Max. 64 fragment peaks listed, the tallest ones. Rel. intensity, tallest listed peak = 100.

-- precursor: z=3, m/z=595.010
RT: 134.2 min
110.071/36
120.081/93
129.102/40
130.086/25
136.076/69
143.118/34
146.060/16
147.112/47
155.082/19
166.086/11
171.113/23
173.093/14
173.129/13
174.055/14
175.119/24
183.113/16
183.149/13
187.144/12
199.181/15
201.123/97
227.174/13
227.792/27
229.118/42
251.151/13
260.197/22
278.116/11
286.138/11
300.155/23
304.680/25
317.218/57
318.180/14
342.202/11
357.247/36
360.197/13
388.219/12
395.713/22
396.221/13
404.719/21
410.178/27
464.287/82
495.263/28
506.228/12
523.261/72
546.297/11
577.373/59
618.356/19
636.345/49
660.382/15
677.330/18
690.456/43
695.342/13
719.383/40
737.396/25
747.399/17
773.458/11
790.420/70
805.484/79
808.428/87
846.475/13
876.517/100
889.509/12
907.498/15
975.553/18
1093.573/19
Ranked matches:
1) SGQHLITAVADLLFGLK | 99%
PTMs: none
Monoisotopic mass: 1782.0040 Da
Bond coverage: 13 of 16
Precursor neutral mass: 1782.008 Da
Residues whose order the peaks leave open: S1-H4
Fragment annotation: Imm-H 110.07; Imm-F 120.08; y1-H2O 129.10; y1-NH3 130.09; AV-CO internal 143.12; y1 147.11; TA-H2O internal 155.08; AV internal 171.11; TA internal 173.09; LI-CO internal 199.18; DL-CO internal 201.12; LI internal 227.17; DL internal 229.12; HL internal 251.15; y2 260.20; VAD internal 286.14; ADL internal 300.16; y3 317.22; LFG internal 318.18; DLL internal 342.20; b7-H2O++ 360.20; b8-H2O++ 395.71; b8++ 404.72; b4 410.18; y4 464.29; b5 523.26; y5 577.37; b6 636.35; y6 690.46; b7-H2O 719.38; b7 737.40; b8-H2O 790.42; y7 805.48; b8 808.43; y8 876.52; b9 907.50; b11 1093.57

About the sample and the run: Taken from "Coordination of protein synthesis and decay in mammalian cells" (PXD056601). The material is from Mus musculus. Proteolytic enzyme: trypsin. Instrument: Orbitrap Exploris 480, HCD.